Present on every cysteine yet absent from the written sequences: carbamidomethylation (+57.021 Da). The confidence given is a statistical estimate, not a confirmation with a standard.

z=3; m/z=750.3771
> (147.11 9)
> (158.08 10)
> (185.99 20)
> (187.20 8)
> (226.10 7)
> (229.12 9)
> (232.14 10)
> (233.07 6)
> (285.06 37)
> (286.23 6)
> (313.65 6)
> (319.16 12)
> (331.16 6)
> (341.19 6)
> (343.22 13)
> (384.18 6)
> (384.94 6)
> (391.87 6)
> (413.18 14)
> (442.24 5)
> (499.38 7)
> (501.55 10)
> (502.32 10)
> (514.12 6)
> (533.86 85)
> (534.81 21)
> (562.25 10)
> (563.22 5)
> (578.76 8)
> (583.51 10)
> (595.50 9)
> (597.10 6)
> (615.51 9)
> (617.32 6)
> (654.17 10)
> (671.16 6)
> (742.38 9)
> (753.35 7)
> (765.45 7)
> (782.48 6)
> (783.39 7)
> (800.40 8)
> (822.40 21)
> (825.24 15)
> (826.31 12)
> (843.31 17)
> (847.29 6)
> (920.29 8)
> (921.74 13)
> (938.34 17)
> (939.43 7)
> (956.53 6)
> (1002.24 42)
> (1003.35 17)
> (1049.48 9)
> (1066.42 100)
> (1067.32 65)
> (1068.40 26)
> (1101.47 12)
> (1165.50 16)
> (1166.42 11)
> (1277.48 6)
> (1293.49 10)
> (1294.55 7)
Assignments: y1 at 147.11, y3 at 319.16, y5 at 562.25, y7 at 822.40, y9 at 1066.42, y10 at 1165.50, y11 at 1293.49, b2 at 185.99, b3 at 285.06, b4 at 384.18, b7 at 671.16, b8 at 742.38, b9 at 843.31, b10 at 956.53, y9-17 at 1049.48, b7-17 at 654.17, a2 at 158.08, b11-18^2 or y9^2 at 533.86, y10^2 or b12-18^2 at 583.51, y9 M+1 at 1067.32, y10 M+1 at 1166.42, y11 M+1 at 1294.55
Call: NAVVETGATIQVPM(+15.99)FINEGDK (confident)
Precursor mass error: +2.2 ppm
Matched intensity: 54%
Bonds covered: 13 of 20
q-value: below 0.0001
Source protein: Elongation factor P (efp, D6GTV0)
Residues: 151-171
Taxon: Filifactor alocis
Stretches of unproven order: N1-A2, E5-G7, P13-M14, F15-I16, N17-E18, G19-D20

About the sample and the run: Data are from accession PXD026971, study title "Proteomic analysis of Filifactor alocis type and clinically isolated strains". Origin (species): Filifactor alocis. The study compares the whole proteomes of a Filifactor alocis reference strain and nine clinical oral isolates by label-free quantification, in triplicate cultures per strain. Strains carrying the RTX toxin gene ftxA are compared with strains lacking it. Sample conditions: material: cells; medium: fastidious anaerobe agar; time: 3 days; extract: tryptic digest (PreOmics iST). Digestion: trypsin. How were the spectra acquired? On Orbitrap Fusion, using HCD. Fragments were measured at unit resolution, so match them within 0.5 m/z.